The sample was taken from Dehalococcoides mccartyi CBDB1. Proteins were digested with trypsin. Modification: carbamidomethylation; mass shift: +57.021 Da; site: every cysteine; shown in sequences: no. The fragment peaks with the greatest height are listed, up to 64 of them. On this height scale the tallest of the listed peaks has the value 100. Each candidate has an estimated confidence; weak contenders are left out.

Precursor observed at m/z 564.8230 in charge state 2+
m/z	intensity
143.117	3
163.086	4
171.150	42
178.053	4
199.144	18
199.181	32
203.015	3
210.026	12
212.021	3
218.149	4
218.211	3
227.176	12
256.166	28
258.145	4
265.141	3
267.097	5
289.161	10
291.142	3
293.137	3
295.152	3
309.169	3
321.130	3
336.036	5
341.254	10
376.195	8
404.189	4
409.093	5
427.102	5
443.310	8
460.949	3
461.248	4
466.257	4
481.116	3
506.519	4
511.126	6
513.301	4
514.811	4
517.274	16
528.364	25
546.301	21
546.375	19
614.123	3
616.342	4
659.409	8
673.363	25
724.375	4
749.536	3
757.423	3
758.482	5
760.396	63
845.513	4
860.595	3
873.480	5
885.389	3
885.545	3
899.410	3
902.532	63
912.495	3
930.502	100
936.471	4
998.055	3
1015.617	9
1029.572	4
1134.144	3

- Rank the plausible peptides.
  VVGLSGVLDGGR (prob. 99%)

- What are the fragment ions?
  {"y3": 289.161, "y4": 404.189, "y5": 517.274, "y6": 616.342, "y7": 673.363, "y8": 760.396, "y9": 873.480, "y10": 930.502, "y11": 1029.572, "b2": 199.144, "b3": 256.166, "b6": 513.301, "y10-H2O": 912.495, "a2": 171.150, "int GLS": 258.145}